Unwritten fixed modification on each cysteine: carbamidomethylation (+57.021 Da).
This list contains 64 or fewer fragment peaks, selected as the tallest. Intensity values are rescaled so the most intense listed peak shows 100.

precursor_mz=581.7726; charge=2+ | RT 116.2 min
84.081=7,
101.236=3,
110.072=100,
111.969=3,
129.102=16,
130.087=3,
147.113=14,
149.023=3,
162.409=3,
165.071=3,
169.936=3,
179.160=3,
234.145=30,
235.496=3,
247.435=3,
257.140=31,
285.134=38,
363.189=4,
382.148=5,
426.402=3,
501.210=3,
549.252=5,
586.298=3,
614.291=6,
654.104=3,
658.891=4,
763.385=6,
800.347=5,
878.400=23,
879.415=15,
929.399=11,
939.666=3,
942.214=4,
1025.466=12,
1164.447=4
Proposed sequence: HFDTLGEESK
Posterior probability: 99%
Lower-ranked matches: none close
PTMs: none
Monoisotopic mass: 1161.5302 Da
Intensity explained: 83%
Bond coverage: 8 of 9
Precursor neutral mass: 1161.531 Da
Order not fixed by the main ion series: G6-E7
Annotation:
immonium K-NH3: 84.081
immonium H: 110.072
y1-H2O+: 129.102
y1-NH3+: 130.087
y1+: 147.113
y2+: 234.145
a2+: 257.140
b2+: 285.134
y3+: 363.189
b3-H2O+: 382.148
b4+: 501.210
y5+: 549.252
a5+: 586.298
b5+: 614.291
y7+: 763.385
b7+: 800.347
y8+: 878.400
b8+: 929.399
y9+: 1025.466

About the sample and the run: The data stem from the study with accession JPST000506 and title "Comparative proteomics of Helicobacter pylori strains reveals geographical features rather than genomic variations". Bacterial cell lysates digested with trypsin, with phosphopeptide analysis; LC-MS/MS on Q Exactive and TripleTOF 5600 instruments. Sample conditions: organism: Helicobacter pylori. The protease here was trypsin.